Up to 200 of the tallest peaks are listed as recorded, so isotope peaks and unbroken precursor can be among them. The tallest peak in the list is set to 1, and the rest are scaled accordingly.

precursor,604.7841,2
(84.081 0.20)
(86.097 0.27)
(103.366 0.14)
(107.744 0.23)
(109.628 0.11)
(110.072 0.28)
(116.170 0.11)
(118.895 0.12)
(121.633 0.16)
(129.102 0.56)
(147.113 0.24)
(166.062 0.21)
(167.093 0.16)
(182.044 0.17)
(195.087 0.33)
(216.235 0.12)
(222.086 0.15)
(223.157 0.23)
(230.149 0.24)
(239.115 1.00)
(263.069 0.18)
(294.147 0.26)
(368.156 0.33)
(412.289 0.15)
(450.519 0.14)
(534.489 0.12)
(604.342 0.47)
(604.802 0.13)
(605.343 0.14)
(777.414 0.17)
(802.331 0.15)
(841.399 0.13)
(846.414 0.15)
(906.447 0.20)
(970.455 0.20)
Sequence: THEYAEAIM[Oxidation]K, secure
Modifications: oxidation on M9
Formula: C52H81N13O18S
Error: -0.6 ppm
Share of listed intensity explained: 49%
Bonds covered: 5 of 9
Source protein: Isocitrate dehydrogenase [NAD] subunit 2, mitochondrial (ASPBRDRAFT_511333, A0A1L9UPW0)
Residues: 374-383
Protein's organism: Aspergillus brasiliensis
Interpreted peaks:
- 147.113: y(1)
- 294.147: y(2)
- 970.455: y(8)
- 239.115: b(2)
- 368.156: b(3)
- 802.331: b(7)
- 129.102: y(1)-H2O
- 230.149: y(2)-CH4SO
- 777.414: y(7)-CH4SO
- 84.081: immonium K-NH3
- 86.097: immonium L/I
- 110.072: immonium H

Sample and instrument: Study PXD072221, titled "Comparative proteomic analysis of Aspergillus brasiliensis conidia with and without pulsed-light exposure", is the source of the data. Sample origin: Aspergillus brasiliensis CBS 101740. Experimental condition: strain: CBS 101740; material: conidia; treatment: untreated control; dose: 0 J/cm2. Digestion protease: trypsin. Data acquired on Q Exactive HF.